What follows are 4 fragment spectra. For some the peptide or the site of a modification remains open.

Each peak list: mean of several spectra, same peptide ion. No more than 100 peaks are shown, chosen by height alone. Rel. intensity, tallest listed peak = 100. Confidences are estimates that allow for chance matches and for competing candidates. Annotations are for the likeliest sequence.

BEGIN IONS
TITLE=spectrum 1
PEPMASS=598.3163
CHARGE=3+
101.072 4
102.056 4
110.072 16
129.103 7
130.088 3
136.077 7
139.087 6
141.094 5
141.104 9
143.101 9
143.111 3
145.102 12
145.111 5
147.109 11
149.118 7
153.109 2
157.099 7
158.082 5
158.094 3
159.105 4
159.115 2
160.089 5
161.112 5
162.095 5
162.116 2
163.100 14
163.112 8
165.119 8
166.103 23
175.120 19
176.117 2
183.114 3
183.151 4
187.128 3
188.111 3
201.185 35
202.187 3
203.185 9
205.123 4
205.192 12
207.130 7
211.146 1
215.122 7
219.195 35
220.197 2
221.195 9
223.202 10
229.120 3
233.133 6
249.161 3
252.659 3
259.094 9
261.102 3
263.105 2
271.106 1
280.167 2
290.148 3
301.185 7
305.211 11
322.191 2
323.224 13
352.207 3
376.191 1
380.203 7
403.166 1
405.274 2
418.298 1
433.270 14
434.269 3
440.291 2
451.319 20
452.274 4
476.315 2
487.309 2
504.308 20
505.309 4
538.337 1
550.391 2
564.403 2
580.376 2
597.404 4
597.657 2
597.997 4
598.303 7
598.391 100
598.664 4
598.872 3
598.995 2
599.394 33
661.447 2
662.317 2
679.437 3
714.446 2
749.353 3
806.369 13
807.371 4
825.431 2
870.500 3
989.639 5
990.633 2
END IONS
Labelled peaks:
  175.12 y1
  290.15 y2
  662.32 y6
  749.35 y7
  806.37 y8
  433.27 b1
  504.31 b2
  714.45 b4
  158.09 y1-17
  870.50 b6-18
  405.27 a1
  476.32 a2
  101.07 Q immonium
  102.06 E immonium
  305.21 cleaved tag
  434.27 b1 isotope
  505.31 b2 isotope
  807.37 y8 isotope
Best match: (itraq8)-QAPISSVGSGSVEDR
Chance of being right: 99%
Not ruled out: none close

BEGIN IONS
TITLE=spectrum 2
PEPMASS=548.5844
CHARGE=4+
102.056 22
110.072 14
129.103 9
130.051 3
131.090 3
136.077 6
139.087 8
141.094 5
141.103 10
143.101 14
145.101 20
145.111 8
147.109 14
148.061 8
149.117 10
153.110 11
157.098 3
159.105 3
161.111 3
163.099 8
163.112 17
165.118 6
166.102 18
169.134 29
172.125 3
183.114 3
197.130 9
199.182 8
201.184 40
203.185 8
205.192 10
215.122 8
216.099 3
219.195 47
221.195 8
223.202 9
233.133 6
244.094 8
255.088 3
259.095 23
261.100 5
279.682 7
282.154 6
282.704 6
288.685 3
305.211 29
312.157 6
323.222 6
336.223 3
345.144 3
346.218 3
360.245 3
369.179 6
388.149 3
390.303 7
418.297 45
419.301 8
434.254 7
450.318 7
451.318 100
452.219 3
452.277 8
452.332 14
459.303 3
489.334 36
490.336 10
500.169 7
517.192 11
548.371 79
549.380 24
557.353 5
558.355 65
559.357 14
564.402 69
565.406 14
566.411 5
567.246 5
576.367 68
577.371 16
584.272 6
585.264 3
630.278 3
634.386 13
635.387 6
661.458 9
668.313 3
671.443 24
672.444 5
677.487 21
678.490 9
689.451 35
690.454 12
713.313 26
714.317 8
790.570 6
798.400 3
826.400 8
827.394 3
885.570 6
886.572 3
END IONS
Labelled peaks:
  451.32 y1
  564.40 y2
  282.70 y2(2+)
  677.49 y3
  790.57 y4
  418.30 b1
  489.33 b2
  576.37 b3
  689.45 b4
  885.57 b6
  558.36 b3-18
  671.44 b4-18
  390.30 a1
  661.46 a4
  169.13 int. PV-28
  197.13 int. PV
  216.10 int. TN
  244.09 int. NE
  312.16 int. PVN(deam)
  345.14 int. TNE
  369.18 int. PVN(deam)G
  388.15 int. N(deam)GTN
  584.27 int. PVN(deam)GTN
  102.06 E immonium
  305.21 cleaved tag
  419.30 b1 isotope
  490.34 b2 isotope
  559.36 b3-18 isotope
  565.41 y2 isotope
  566.41 y2 2nd isotope
  577.37 b3 isotope
  672.44 b4-18 isotope
  678.49 y3 isotope
  690.45 b4 isotope
  886.57 b6 isotope
Best match: (itraq8)-LASIPVN(deam)GTNELIIK(itraq8)
Chance of being right: 80%
Not ruled out: (itraq8)-LASIPVNGTN(deam)ELIIK(itraq8) 15%
Localization is not certain.

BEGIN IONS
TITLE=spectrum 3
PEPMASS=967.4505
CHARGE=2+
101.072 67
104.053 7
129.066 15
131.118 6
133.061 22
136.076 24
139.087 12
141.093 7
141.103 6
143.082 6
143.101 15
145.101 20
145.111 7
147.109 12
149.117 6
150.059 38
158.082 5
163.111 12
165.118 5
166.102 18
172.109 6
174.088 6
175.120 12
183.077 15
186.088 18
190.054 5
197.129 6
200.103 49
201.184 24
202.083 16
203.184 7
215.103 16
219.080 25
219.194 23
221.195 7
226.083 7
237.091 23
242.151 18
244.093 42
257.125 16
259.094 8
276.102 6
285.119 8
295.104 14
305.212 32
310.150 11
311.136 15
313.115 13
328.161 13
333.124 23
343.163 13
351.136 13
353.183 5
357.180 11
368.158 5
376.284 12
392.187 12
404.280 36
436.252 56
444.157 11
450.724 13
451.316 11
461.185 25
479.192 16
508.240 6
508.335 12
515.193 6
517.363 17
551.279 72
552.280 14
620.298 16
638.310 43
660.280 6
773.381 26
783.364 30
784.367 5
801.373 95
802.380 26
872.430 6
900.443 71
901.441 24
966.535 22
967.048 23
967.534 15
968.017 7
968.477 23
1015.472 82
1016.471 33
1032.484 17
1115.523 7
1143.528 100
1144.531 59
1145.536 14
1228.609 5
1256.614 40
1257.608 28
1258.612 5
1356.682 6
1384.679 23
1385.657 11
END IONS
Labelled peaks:
  150.06 y1
  237.09 y2
  351.14 y4
  479.19 y5
  436.25 b1
  551.28 b2
  638.31 b3
  801.37 b4
  900.44 b5
  1015.47 b6
  1143.53 b7
  1256.61 b8
  1384.68 b9
  219.08 y2-18
  276.10 y3-18
  333.12 y4-18
  461.19 y5-18
  660.28 y7-18
  1115.52 y11-18
  620.30 b3-18
  783.36 b4-18
  773.38 a4
  1228.61 a8
  1356.68 a9
  172.11 int. QA-28
  186.09 int. QG
  200.10 int. QA
  202.08 int. GGS
  215.10 int. VD
  242.15 int. QL
  244.09 int. DQ
  257.13 int. AQG
  328.16 int. QAQ
  343.16 int. VDQ
  357.18 int. DQL
  101.07 Q immonium
  104.05 M immonium
  136.08 Y immonium
  305.21 cleaved tag
  552.28 b2 isotope
  784.37 b4-18 isotope
  802.38 b4 isotope
  901.44 b5 isotope
  1016.47 b6 isotope
  1144.53 b7 isotope
  1145.54 b7 2nd isotope
  1257.61 b8 isotope
  1258.61 b8 2nd isotope
Best match: (itraq8)-MDSYVDQLQAQGGSM
Chance of being right: 99%
Not ruled out: none close

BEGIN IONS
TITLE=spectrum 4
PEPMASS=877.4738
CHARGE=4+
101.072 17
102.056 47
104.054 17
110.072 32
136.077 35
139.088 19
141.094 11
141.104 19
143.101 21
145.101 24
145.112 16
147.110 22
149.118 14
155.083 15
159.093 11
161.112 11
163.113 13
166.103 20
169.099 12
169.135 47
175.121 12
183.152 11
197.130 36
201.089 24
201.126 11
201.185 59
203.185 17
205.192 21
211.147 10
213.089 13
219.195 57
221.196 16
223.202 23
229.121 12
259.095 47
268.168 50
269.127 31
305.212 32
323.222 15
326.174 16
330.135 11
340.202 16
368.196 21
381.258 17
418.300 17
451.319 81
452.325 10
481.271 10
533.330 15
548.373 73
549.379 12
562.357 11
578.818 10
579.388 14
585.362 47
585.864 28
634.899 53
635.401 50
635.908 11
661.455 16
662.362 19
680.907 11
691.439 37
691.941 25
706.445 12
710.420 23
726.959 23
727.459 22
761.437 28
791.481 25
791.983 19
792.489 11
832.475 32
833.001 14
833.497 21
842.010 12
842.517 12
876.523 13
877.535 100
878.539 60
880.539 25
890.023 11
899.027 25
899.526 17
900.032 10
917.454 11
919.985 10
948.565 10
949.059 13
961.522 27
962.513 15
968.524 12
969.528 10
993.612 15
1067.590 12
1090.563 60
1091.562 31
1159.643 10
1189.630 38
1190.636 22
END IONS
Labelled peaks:
  451.32 y1
  548.37 y2
  706.45 y4
  968.52 y6
  1067.59 y7
  919.99 y14(2+)
  1159.64 y19(2+)
  418.30 b1
  533.33 b2
  662.36 b3
  761.44 b4
  832.48 b5
  961.52 b6
  1090.56 b7
  1189.63 b8
  268.17 int. PVA
  326.17 int. EVP
  330.14 int. AEE
  381.26 int. PVAL
  102.06 E immonium
  104.05 M immonium
  110.07 H immonium
  136.08 Y immonium
  305.21 cleaved tag
  452.33 y1 isotope
  549.38 y2 isotope
  962.51 b6 isotope
  969.53 y6 isotope
  1091.56 b7 isotope
  1190.64 b8 isotope
Best match: (itraq8)-LDEVAEEVPVALVYN(deam)GISHVVMMASPK(itraq8)
Chance of being right: 99%
Not ruled out: none close

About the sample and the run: This sample is of Escherichia coli origin. How were the ions fragmented? By HCD.